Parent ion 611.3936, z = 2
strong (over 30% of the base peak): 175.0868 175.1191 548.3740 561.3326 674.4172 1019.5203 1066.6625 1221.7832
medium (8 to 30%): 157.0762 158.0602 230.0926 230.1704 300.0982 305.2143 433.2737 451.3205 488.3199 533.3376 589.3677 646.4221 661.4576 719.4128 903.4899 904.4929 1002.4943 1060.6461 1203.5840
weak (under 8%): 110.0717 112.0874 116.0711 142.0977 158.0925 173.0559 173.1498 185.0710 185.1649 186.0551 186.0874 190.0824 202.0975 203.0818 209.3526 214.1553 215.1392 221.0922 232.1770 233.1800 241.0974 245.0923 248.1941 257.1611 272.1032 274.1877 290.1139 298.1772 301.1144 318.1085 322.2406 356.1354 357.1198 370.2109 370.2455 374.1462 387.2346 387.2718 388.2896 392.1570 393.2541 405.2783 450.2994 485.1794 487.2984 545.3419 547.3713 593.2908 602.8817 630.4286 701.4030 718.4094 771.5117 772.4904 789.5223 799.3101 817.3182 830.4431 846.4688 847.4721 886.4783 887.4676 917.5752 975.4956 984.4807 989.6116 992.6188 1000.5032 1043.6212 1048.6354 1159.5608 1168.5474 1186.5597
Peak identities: y1 +K(+304.21) (451.3205) | y2 +P (548.3740) | y3 +L (661.4576) | y5 +AG (789.5223) | b2 +(+304.21)-GA (433.2737) | b4 +AG (561.3326) | b5 +L (674.4172) | y5-NH3 (772.4904) | a2 (405.2783) | a4 (533.3376) | a5 (646.4221) | parent-NH3^2+ (602.8817) | parent (1221.7832) | cleaved tag (305.2143)
Possible sequences:
  (+304.21)-GAAGLPK(+304.21) (75%)
  something unlisted (25%)
Neutral mass: 1220.773 Da

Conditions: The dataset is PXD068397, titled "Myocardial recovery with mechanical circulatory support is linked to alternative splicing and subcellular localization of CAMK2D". The sample material stems from Homo sapiens. Heart tissue reduced/alkylated (TCEP, chloroacetamide), SP3 Lys-C/trypsin digestion, TiO2 then Fe-NTA phosphopeptide enrichment, TMTpro labelling, high-pH reversed-phase fractionation into 12 fractions, nanoLC C18 on Q Exactive HF-X, DDA top15 HCD. Protease for the digest: trypsin. The measurements were made on Q Exactive HF-X. The peak lists were processed by MaxQuant, which moves fragments of known charge to their 1+ m/z.